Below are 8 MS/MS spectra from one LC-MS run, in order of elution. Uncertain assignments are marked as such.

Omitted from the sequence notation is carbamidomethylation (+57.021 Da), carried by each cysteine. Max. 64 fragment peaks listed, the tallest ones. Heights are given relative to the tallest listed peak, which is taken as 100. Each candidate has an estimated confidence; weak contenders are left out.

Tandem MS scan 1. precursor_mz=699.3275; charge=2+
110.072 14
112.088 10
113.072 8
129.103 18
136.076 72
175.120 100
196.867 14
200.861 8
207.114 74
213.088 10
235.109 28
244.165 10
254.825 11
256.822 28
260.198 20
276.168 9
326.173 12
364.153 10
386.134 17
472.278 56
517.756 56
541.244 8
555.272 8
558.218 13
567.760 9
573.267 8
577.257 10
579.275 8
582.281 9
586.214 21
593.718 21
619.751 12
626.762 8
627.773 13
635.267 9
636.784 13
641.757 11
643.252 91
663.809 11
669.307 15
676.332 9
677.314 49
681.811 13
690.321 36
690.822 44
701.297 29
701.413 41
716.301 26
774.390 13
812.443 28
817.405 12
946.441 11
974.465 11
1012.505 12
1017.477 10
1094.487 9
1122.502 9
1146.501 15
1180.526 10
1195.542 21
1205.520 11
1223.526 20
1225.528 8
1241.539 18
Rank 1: AYEAEAAHGTVTR with a sodium ion in place of a proton (+21.982 Da); the site is not settled [high]
Protein match: Isocitrate dehydrogenase [NADP] (IDP1, A0A1D8PHH7) | Protein positions: 330-342
Assignments: 110.072 is imm. H | 112.088 is imm. R-17 | 136.076 is imm. Y | 175.120 is y1 | 207.114 is a2 | 235.109 is b2 | 276.168 is y2 | 386.134 is b3 | 558.218 is a5 | 573.267 is y11-18^2 | 582.281 is y11^2 | 586.214 is b5 | 663.809 is y12^2 | 690.321 is p-18^2 | 690.822 is p-17^2 | 812.443 is y8 | 1094.487 is a11 | 1122.502 is b11 | 1195.542 is a12 | 1205.520 is b12-18 | 1223.526 is b12

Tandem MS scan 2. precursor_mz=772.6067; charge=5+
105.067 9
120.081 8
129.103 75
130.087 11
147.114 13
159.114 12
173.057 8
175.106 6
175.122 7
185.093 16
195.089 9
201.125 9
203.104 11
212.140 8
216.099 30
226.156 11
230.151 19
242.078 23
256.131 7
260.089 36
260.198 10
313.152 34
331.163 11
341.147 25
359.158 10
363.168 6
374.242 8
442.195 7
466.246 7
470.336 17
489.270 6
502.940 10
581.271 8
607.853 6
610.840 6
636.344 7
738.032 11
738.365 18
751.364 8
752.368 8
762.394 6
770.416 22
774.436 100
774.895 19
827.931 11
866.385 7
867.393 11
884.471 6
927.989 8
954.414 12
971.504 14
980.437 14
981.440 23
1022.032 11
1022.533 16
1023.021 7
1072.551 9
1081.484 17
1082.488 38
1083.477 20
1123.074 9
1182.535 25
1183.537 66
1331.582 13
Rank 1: TKPKPNTPTTATTTTATTTSSIDPTEKDFQSHPILK selected as M+2 [moderate] or TKPKPN[Deamidated]TPTTATTTTATTTSSIDPTEKDFQSHPILK selected as M+1 [very low]
A deamidated peptide is hard to tell from a heavier isotope of the unmodified one.
Protein match: Uncharacterized protein (CAALFM_C204300CA, A0A1D8PH47) | Protein positions: 56-91
Assignments for the first candidate: 120.081 is imm. F | 129.103 is y1-18 | 130.087 is y1-17 | 147.114 is y1 | 212.140 is b2-18 | 230.151 is b2 | 260.198 is y2 | 470.336 is y4 | 610.840 is b12-18^2 | 770.416 is y13^2 | 827.931 is y14^2 | 884.471 is y15^2 | 927.989 is y16^2 | 971.504 is y17^2 | 1022.032 is y18^2 | 1022.533 is y18^2+i | 1072.551 is y19^2 | 1123.074 is y20^2

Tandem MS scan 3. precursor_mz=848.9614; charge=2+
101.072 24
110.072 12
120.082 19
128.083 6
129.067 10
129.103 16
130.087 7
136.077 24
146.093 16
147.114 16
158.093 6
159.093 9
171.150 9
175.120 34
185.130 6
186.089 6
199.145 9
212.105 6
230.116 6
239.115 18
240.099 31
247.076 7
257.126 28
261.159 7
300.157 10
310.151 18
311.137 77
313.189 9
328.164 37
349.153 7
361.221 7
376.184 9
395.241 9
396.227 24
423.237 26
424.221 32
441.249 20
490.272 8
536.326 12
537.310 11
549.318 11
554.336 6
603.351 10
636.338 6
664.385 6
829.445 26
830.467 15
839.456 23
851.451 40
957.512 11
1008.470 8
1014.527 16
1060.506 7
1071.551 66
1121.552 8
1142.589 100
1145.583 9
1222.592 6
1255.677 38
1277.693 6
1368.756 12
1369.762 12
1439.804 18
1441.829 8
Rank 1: QQALIAGGGAPEIEVSR selected as M+1 [very high]
Intensity explained: 68% | Protein match: T-complex protein 1 subunit delta (CAALFM_C402780WA, A0A1D8PLN3) | Protein positions: 423-439
Assignments: 101.072 is a1 | 129.067 is int(AG) | 158.093 is y1-17 | 175.120 is y1 | 185.130 is int(AL) | 186.089 is int(AGG) | 239.115 is b2-18 | 240.099 is b2-17 | 257.126 is b2 | 310.151 is b3-18 | 311.137 is b3-17 | 313.189 is int(QAL) | 328.164 is b3 | 361.221 is y3 | 423.237 is b4-18 | 424.221 is b4-17 | 441.249 is b4 | 536.326 is b5-18 | 537.310 is b5-17 | 554.336 is b5 | 603.351 is y5 | 664.385 is b7-18 | 829.445 is y7 | 839.456 is p-18^2 | 957.512 is y9 | 1014.527 is y10 | 1071.551 is y11 | 1142.589 is y12 | 1255.677 is y13 | 1368.756 is y14 | 1369.762 is y14+i | 1439.804 is y15

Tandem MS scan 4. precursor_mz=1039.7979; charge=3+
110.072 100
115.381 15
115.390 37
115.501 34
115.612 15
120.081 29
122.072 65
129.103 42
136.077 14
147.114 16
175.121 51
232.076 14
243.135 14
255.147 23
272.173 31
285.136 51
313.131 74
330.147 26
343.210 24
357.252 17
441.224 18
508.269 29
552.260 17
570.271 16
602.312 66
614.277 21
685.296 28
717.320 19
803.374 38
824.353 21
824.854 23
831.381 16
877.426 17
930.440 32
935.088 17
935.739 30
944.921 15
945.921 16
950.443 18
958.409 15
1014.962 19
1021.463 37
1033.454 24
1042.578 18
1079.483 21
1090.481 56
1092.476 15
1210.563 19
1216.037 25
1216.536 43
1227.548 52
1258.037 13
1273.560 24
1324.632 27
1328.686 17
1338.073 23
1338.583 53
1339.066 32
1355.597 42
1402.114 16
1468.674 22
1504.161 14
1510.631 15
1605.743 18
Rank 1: HYK[Methyl]EDCIEEFFHLQHCVNDCVAPR [moderate] or HYKE[Methyl]DCIEEFFHLQHCVNDCVAPR [very low]
Localization is not certain.
Protein match: Cytochrome b-c1 complex subunit 6, mitochondrial (QCR6, A0A1D8PJT8) | Protein positions: 106-129
Assignments for the first candidate: 110.072 is imm. H | 120.081 is imm. F | 136.077 is imm. Y | 175.121 is y1 | 243.135 is int(IE) | 255.147 is y2-17 | 272.173 is y2 | 285.136 is int(FH) | 343.210 is y3 | 602.312 is y5 | 614.277 is y10^2 | 803.374 is y13^2 | 831.381 is y7 | 930.440 is y8 | 945.921 is b14^2 | 950.443 is y15^2 | 1014.962 is y16^2 | 1079.483 is y17^2 | 1090.481 is y9 | 1216.037 is y19^2 | 1216.536 is y19^2+i | 1227.548 is y10 | 1273.560 is y20^2 | 1338.073 is y21^2 | 1338.583 is b20^2 | 1355.597 is y11 | 1468.674 is y12 | 1605.743 is y13

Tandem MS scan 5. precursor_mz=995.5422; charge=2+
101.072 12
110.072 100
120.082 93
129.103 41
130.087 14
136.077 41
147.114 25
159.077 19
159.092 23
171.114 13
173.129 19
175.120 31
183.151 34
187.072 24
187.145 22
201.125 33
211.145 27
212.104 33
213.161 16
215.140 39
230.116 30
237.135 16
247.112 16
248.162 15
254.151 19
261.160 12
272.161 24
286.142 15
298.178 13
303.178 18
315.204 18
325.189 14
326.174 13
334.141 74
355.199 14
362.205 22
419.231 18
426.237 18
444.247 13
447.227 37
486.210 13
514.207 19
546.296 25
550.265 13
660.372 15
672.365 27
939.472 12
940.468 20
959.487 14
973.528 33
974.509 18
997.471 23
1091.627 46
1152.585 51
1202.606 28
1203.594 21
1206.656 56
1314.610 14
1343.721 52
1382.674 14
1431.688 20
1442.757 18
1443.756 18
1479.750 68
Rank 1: no confident match

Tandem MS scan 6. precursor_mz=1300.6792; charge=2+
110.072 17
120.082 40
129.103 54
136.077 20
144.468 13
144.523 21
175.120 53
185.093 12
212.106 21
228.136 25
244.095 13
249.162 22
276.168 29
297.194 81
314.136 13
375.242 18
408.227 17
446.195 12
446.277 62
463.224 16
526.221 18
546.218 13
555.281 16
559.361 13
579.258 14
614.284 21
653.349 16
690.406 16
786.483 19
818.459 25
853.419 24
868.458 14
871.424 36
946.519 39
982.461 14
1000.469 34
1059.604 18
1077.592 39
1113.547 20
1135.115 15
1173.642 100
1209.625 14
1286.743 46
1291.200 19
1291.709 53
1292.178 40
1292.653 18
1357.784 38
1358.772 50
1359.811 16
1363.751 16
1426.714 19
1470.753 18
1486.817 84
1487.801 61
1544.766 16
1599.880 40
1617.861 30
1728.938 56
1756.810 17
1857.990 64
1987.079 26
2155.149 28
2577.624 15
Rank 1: TTENPAKEEIEAINLQQMIAVTR selected as M+1 [very high]
Intensity explained: 64% | Protein match: Oxysterol-binding protein (OSH4, A0A1D8PHG1) | Protein positions: 68-90
Assignments: 175.120 is y1 | 185.093 is b2-18 | 212.106 is int(NP) | 228.136 is int(IN) | 244.095 is int(EN) | 276.168 is y2 | 297.194 is int(PAK) | 314.136 is b3-18 | 375.242 is y3 | 446.195 is b4 | 446.277 is y4 | 526.221 is b5-17 | 555.281 is int(PAKEE) | 559.361 is y5 | 614.284 is b6 | 690.406 is y6 | 818.459 is y7 | 853.419 is b8-18 | 871.424 is b8 | 946.519 is y8 | 982.461 is b9-18 | 1000.469 is b9 | 1059.604 is y9 | 1077.592 is y19^2 | 1113.547 is b10 | 1173.642 is y10 | 1286.743 is y11 | 1291.200 is p-18^2 | 1291.709 is p-18^2+i | 1357.784 is y12 | 1426.714 is b13 | 1486.817 is y13 | 1599.880 is y14 | 1728.938 is y15 | 1857.990 is y16

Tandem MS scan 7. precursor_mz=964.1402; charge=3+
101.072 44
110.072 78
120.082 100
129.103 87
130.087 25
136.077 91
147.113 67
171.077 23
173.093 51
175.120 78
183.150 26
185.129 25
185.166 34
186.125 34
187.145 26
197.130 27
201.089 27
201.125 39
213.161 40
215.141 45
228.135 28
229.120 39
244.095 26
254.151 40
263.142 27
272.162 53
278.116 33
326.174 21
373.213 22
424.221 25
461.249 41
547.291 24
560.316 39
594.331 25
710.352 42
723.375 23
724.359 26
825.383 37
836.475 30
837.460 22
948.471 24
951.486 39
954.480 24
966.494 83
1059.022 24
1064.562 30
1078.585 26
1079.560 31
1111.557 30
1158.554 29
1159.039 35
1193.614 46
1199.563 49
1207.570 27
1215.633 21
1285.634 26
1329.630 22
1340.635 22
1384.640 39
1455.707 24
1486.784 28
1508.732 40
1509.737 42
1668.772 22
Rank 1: GTITSIAESGSYN[Deamidated]VEDTVLEVEFDGKK selected as M+1 [high] or GTITSIAESGSYNVEDTVLEVEFDGKK selected as M+2 [very low]
A deamidated peptide is hard to tell from a heavier isotope of the unmodified one.
Intensity explained: 31% | Protein match: V-type proton ATPase catalytic subunit A (TFP1, Q5AJB1) | Protein positions: 181-207
Assignments for the first candidate: 120.082 is imm. F | 129.103 is y1-18 | 130.087 is y1-17 | 136.077 is imm. Y | 147.113 is y1 | 254.151 is b3-18 | 272.162 is b3 | 373.213 is b4 | 594.331 is y5 | 723.375 is y6 | 951.486 is y8 | 1059.022 is y19^2 | 1064.562 is y9 | 1159.039 is y21^2 | 1508.732 is y13 | 1509.737 is y13+i

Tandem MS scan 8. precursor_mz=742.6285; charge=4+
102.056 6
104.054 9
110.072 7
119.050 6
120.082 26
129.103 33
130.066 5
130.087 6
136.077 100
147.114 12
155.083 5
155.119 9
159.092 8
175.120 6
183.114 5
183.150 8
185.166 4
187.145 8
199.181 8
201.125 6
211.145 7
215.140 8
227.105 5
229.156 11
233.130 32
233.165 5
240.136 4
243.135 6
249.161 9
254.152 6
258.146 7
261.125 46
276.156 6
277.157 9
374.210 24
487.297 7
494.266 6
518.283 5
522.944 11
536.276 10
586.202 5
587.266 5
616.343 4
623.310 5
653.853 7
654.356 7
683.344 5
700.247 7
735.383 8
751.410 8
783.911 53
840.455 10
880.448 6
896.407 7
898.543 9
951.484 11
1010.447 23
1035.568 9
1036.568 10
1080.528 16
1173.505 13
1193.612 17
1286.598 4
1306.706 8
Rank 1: unidentified

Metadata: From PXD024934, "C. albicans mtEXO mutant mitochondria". The sample originates from Candida albicans. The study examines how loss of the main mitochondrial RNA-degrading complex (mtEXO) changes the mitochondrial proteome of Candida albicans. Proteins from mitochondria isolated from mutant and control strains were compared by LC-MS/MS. Sample details: material: isolated mitochondria; extract: FASP trypsin digest. The protein sample was treated with trypsin for digestion. MS/MS on LTQ Orbitrap Elite, fragmentation by HCD.